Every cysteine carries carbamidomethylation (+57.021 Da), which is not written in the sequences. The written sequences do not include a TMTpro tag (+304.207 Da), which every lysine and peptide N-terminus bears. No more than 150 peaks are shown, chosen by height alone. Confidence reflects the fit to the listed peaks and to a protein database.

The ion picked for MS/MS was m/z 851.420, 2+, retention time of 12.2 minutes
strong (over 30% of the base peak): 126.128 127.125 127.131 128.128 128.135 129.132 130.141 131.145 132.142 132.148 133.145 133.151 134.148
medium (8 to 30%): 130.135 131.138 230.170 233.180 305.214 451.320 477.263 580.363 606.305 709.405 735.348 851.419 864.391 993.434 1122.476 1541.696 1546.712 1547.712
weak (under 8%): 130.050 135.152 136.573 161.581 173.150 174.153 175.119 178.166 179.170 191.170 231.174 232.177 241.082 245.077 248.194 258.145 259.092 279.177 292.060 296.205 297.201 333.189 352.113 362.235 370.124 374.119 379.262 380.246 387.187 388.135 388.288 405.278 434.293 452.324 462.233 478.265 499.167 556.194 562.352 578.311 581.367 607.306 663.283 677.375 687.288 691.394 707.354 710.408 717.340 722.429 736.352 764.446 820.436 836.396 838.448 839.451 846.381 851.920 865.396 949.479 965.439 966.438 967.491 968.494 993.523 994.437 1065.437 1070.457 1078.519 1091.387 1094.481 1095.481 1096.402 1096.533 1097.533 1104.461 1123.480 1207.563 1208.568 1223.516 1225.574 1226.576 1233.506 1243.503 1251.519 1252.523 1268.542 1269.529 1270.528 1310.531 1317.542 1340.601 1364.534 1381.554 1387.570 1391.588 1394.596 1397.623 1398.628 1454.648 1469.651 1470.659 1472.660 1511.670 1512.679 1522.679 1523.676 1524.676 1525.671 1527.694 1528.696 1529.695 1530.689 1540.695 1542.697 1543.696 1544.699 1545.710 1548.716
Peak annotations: y1 +K = 451.320, y2 +E = 580.363, y3 +E = 709.405, y4 +E = 838.448, y5 +E = 967.491, y6 +E = 1096.533, y7 +E = 1225.574, y8 +D = 1340.601, b1 +G = 362.235, b2 +D = 477.263, b3 +E = 606.305, b4 +E = 735.348, b5 +E = 864.391, b6 +E = 993.434, b7 +E = 1122.476, b8 +E = 1251.519, y1-NH3 = 434.293, y2-H2O = 562.352, y3-H2O = 691.394, y4-H2O = 820.436, y5-H2O = 949.479, y6-H2O = 1078.519, y7-H2O = 1207.563, b4-H2O = 717.340, b5-H2O = 846.381, b7-H2O = 1104.461, b8-H2O = 1233.506, a3 = 578.311, a4 = 707.354, a5 = 836.396, a6 = 965.439, a7 = 1094.481, a8 = 1223.516, p 2+ = 851.419, int. EE-H2O = 241.082, int. DE = 245.077, int. EE = 259.092, int. EEE-H2O = 370.124, int. DEE = 374.119, int. EEE = 388.135, tag ion = 305.214, reporter ion = 126.128, reporter ion = 127.125, reporter ion = 127.131, reporter ion = 128.128, reporter ion = 128.135, reporter ion = 129.132, reporter ion = 130.135, reporter ion = 130.141, reporter ion = 131.138, reporter ion = 131.145, reporter ion = 132.142, reporter ion = 132.148, reporter ion = 133.145, reporter ion = 133.151, reporter ion = 134.148, reporter ion = 135.152, y1 isotope = 452.324, b2 isotope = 478.265, y2 isotope = 581.367, b3 isotope = 607.306, y3 isotope = 710.408, b4 isotope = 736.352, y4 isotope = 839.451, p 2+ isotope = 851.920, b5 isotope = 865.396, a6 isotope = 966.438, y5 isotope = 968.494, b6 isotope = 994.437, a7 isotope = 1095.481, y6 isotope = 1097.533, b7 isotope = 1123.480, y7-H2O isotope = 1208.568, y7 isotope = 1226.576, b8 isotope = 1252.523
Candidate sequences: {"GDEEEEEEK": "secure"}
Molecular formula: C58[13C]14H114N12[15N]4O30
Share of listed intensity explained: 87%
Species: Rattus norvegicus

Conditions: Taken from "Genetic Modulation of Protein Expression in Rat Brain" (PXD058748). Sample from Rattus norvegicus. Sample details: material: whole brain. The protein sample was treated with trypsin for digestion. Tandem mass spectra were obtained on Orbitrap Fusion by means of HCD fragmentation.